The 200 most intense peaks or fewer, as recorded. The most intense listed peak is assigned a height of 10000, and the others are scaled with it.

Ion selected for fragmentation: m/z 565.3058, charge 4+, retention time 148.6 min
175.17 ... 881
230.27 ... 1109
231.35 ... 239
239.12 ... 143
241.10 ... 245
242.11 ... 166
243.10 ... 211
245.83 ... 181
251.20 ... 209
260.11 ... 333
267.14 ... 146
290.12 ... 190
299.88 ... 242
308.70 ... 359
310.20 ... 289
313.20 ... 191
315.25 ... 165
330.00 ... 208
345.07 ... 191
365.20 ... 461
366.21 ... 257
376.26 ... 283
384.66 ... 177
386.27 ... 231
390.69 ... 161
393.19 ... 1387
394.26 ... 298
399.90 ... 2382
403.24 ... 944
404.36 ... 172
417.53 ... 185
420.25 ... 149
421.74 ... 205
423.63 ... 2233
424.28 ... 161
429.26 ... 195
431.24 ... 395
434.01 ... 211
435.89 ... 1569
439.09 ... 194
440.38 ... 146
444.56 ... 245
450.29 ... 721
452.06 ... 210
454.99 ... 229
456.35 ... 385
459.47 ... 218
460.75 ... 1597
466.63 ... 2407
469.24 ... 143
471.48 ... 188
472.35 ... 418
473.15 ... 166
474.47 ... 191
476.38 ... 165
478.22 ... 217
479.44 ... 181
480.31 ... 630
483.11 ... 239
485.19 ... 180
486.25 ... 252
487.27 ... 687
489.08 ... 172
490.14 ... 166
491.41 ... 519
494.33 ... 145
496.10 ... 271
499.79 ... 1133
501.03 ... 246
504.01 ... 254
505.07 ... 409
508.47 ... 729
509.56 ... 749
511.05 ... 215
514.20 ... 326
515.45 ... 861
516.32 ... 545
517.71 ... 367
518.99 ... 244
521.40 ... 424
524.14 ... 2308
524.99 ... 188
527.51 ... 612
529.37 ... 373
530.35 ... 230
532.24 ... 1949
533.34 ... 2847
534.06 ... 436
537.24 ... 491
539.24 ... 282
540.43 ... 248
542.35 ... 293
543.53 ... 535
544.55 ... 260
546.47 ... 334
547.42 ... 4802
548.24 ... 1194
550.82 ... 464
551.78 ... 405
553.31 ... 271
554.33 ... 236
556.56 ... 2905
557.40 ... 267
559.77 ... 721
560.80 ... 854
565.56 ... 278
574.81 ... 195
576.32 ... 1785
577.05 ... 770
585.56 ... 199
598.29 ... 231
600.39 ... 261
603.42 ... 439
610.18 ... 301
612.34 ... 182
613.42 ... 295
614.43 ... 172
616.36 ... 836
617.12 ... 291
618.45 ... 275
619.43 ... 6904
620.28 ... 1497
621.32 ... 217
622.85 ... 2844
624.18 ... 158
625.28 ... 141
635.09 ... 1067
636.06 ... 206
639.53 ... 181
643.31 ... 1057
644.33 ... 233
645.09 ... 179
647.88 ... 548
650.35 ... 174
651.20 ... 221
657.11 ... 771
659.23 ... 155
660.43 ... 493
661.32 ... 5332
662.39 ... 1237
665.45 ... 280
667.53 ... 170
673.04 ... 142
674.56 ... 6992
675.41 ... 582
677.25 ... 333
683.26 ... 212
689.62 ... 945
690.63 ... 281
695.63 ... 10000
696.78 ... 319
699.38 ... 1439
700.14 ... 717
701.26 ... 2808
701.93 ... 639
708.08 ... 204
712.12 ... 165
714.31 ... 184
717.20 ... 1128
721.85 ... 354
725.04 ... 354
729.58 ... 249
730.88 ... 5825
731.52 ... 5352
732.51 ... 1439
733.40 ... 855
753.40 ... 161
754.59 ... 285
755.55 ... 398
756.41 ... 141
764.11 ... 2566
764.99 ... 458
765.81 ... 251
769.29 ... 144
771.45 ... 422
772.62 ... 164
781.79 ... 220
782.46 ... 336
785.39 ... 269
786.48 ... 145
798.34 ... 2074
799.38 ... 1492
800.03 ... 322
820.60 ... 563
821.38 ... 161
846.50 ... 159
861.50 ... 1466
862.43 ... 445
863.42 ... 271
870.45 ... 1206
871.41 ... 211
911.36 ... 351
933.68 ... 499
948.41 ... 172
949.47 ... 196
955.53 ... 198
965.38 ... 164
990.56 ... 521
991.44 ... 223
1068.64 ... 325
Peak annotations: y1 at 175.17; y3 at 403.24; y4 at 532.24; y5 at 661.32; y6 at 798.34; y6²⁺ at 399.90; y8²⁺ at 635.09; y9²⁺ at 699.38; y10²⁺ at 764.11; y11³⁺ at 547.42; y13³⁺ at 622.85; b1 at 393.19; b3 at 619.43; b5 at 861.50; b6 at 990.56; b7²⁺ at 674.56; b8²⁺ at 730.88; b13³⁺ at 695.63; y5-H2O at 643.31; b1 iso1 at 394.26; y3 iso1 at 404.36; b3 iso1 at 620.28; y5 iso1 at 662.39; b5 iso1 at 862.43; b6 iso1 at 991.44
Best hit: (tmt)-YPEIEEK(tmt)LHEEIDR
Confidence in the match: confident
PTMs: a TMT 6/10/11-plex tag on the N-terminus and a TMT 6/10/11-plex tag on K7; Theoretical neutral mass: 2257.1996 Da; Mass error: -2.4 ppm; Explained intensity: 43%; Protein: Cytochrome P450 2E1 (Cyp2e1, P05182); Residues: 318-331; Species: Rattus norvegicus

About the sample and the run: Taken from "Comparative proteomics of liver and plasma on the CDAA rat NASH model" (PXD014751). Sample organism: Rattus norvegicus. The sample: strain: Han Wistar (RjHan:WI); time: 12 weeks on diet; diet: CDAA and CSAA animals mixed in one TMT plex. Digestion was done with trypsin. Note that the data were acquired on Orbitrap Fusion Lumos with CID fragmentation. Fragment m/z values are accurate only to about 0.5.